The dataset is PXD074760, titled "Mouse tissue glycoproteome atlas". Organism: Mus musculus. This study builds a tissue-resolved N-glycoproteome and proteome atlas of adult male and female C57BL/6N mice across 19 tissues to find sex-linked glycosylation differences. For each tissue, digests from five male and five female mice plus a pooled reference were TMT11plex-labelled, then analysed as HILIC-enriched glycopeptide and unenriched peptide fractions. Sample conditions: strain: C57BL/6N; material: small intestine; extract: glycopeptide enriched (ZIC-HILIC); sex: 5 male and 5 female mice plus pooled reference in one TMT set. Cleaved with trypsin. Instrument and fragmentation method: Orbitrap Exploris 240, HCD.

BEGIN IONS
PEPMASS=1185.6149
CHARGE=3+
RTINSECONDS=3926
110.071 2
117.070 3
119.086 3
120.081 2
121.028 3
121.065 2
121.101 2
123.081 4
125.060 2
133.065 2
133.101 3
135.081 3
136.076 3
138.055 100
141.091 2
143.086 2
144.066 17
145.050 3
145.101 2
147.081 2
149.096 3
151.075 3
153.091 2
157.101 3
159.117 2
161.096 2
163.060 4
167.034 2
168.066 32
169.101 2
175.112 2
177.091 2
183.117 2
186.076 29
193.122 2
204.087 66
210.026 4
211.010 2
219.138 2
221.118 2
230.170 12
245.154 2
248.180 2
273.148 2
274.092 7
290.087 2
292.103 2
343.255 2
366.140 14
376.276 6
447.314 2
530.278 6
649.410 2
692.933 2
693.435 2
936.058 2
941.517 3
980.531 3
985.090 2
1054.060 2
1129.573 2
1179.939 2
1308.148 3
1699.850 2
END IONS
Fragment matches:
| m/z | ion |
|---|---|
| 376.28 | y1 +K[+229.1629] |
| 447.31 | y2 +A |
| 649.41 | y4 +TT |
| 941.52 | y6 +YE |
| 530.28 | b3 +[+229.1629]-GQD |
| 1129.57 | b10 |
| 1179.94 | prec-NH3^3+ |
| 120.08 | F immonium |
| 136.08 | Y immonium |
| 230.17 | intact tag |
First choice: [+229.1629]-GQDLGASVGDTIEK[+229.1629]EFTYEDYETTAK[+229.1629]
Match probability: 0.60
Alternative assignments: none of these (0.40)